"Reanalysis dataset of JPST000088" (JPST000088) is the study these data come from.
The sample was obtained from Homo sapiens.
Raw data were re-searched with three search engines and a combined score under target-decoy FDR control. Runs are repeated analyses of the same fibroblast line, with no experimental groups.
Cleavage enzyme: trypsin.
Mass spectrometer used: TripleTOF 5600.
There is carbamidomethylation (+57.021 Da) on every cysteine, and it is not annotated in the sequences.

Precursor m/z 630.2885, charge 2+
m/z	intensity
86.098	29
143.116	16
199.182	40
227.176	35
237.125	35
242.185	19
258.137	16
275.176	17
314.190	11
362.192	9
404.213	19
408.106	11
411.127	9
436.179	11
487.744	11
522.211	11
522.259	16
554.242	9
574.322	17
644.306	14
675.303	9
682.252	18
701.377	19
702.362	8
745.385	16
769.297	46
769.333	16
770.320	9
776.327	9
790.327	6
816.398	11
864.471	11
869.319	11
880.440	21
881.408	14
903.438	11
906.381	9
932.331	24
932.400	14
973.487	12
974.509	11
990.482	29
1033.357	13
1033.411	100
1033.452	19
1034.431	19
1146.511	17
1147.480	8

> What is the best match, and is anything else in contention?
ILTYSCCSQK
Match confidence: 98%

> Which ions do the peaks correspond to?
275.176 (y(2)) | 682.252 (y(5)) | 769.297 (y(6)) | 1033.411 (y(8)) | 1146.511 (y(9)) | 227.176 (b(2)) | 199.182 (a(2)) | 86.098 (imm(L/I))